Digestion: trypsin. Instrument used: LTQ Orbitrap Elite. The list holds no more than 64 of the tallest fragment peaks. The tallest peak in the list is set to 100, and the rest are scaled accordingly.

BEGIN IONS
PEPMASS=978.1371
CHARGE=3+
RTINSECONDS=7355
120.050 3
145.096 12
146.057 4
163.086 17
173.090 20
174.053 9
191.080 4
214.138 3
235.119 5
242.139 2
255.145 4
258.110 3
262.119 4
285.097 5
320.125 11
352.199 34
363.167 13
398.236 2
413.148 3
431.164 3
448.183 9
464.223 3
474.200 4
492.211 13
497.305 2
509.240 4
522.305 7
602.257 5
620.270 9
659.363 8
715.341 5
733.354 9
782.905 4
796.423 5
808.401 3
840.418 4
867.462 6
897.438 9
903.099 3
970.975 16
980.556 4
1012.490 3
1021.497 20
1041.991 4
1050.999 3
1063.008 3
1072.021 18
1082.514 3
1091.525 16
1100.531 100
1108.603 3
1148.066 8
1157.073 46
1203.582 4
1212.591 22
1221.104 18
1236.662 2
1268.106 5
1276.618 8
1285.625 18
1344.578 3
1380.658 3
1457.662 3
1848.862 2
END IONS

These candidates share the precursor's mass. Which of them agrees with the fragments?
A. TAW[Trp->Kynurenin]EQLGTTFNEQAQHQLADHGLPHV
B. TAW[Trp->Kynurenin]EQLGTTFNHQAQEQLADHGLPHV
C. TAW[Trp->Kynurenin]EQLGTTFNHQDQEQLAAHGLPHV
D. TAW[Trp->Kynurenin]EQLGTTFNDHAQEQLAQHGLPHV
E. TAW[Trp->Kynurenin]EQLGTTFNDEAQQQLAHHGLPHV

Answer: E (TAW[Trp->Kynurenin]EQLGTTFNDEAQQQLAHHGLPHV). How many b and y ions does each candidate match? 19 for A, 19 for B, 19 for C, 20 for D and 24 for E.

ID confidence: 0.90
Labelled peaks: {"145.10": "a2", "173.09": "b2", "235.12": "internal PH", "255.15": "y2", "258.11": "internal EQ", "262.12": "internal AW[Trp->Kynurenin]", "320.13": "internal W[Trp->Kynurenin]E", "352.20": "y3", "363.17": "b3", "448.18": "internal W[Trp->Kynurenin]EQ", "474.20": "b4-H2O", "492.21": "b4", "522.31": "y5", "602.26": "b5-H2O", "620.27": "b5", "659.36": "y6", "715.34": "b6-H2O", "733.35": "b6", "782.91": "y14(2+)", "796.42": "y7", "840.42": "y15(2+)", "867.46": "y8", "897.44": "y16(2+)", "970.98": "y17(2+)", "1012.49": "y18-H2O(2+)", "1021.50": "y18(2+)", "1063.01": "y19-H2O(2+)", "1072.02": "y19(2+)", "1091.53": "y20-H2O(2+)", "1100.53": "y20(2+)", "1108.60": "y10", "1148.07": "y21-H2O(2+)", "1157.07": "y21(2+)", "1212.59": "y22-NH3(2+)", "1221.10": "y22(2+)", "1236.66": "y11", "1276.62": "y23-H2O(2+)", "1285.63": "y23(2+)", "1380.66": "y24(2+)"}